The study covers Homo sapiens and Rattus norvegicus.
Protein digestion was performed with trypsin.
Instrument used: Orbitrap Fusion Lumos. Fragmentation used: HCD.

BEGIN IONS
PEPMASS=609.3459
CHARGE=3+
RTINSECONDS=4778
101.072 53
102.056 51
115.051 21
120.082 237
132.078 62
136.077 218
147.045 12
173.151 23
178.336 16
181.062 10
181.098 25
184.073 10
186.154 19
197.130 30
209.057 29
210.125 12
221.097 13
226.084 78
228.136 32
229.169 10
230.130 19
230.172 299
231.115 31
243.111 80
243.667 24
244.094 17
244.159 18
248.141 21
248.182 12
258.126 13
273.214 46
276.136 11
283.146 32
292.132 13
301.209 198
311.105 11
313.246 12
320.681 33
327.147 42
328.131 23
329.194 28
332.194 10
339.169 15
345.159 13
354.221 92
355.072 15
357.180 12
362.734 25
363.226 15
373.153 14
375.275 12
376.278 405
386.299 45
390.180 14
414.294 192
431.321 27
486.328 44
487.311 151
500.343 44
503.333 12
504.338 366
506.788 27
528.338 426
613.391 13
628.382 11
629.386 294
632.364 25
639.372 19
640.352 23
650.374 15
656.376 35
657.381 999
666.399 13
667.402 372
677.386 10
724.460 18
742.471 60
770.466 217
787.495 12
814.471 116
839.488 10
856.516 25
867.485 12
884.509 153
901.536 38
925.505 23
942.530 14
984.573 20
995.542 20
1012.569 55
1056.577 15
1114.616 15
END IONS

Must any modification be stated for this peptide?
Yes, namely a TMT 6/10/11-plex tag on the N-terminus and a TMT 6/10/11-plex tag on K11.

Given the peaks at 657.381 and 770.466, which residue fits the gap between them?
The two peaks differ by 113.085; this matches leucine or isoleucine (L/I), residue mass 113.084.

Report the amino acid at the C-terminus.
Lysine (K)

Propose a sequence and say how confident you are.
[+229.1629]-ALNEINQFYQK[+229.1629] - 99%

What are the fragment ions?
376.278 = y1+; 504.338 = y2+; 667.402 = y3+; 814.471 = y4+; 942.530 = y5+; 1056.577 = y6+; 301.209 = b1+; 414.294 = b2+; 528.338 = b3+; 657.381 = b4+; 770.466 = b5+; 884.509 = b6+; 1012.569 = b7+; 486.328 = y2-H2O+; 487.311 = y2-NH3+; 244.159 = y2-NH3++; 650.374 = y3-NH3+; 925.505 = y5-NH3+; 639.372 = b4-H2O+; 640.352 = b4-NH3+; 867.485 = b6-NH3+; 995.542 = b7-NH3+; 273.214 = a1+; 386.299 = a2+; 500.343 = a3+; 629.386 = a4+; 742.471 = a5+; 856.516 = a6+; 984.573 = a7+; 226.084 = int. NE-H2O; 228.136 = int. LN; 243.111 = int. NQ; 244.094 = int. NE; 248.141 = int. QF-CO; 276.136 = int. QF; 292.132 = int. YQ; 339.169 = int. LNE-H2O; 357.180 = int. LNE; 390.180 = int. NQF; 101.072 = Imm-Q; 102.056 = Imm-E; 120.082 = Imm-F; 136.077 = Imm-Y; 230.172 = cleaved tag

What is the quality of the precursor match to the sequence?
The error is +1.0 ppm, given a calculated m/z of 609.3453.